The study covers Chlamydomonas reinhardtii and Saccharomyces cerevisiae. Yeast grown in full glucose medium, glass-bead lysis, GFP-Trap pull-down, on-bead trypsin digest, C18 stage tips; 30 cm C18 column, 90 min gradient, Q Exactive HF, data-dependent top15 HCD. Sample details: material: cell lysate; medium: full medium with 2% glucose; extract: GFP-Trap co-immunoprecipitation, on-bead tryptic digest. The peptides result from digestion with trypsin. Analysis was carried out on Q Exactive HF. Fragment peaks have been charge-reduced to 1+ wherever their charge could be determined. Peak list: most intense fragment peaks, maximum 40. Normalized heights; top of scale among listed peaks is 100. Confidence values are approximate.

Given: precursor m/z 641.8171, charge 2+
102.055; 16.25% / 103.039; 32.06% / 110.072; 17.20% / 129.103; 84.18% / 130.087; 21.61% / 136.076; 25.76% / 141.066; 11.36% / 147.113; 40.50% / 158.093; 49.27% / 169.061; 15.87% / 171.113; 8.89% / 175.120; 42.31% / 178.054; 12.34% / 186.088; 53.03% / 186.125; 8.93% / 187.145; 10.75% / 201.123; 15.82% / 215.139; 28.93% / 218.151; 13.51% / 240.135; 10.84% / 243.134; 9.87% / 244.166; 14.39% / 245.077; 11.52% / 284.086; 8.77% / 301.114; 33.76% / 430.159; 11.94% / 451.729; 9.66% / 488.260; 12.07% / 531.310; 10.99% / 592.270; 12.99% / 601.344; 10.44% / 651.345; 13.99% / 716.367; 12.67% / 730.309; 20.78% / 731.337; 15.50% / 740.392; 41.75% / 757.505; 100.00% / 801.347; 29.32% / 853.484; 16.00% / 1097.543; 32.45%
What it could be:
1. NADELSSYQKK 0.99
Elemental formula: C54H87N15O21 | Calculated monoisotopic mass: 1281.6201 Da | Mass error: -0.3 ppm | Matched intensity: 48% | Organism: Saccharomyces cerevisiae
Peak assignments: 147.113 is y1 | 740.392 is y6 | 853.484 is y7 | 1097.543 is y9 | 186.088 is b2 | 301.114 is b3 | 430.159 is b4 | 129.103 is y1-H2O | 130.087 is y1-NH3 | 169.061 is b2-NH3 | 284.086 is b3-NH3 | 158.093 is a2 | 102.055 is immonium E | 136.076 is immonium Y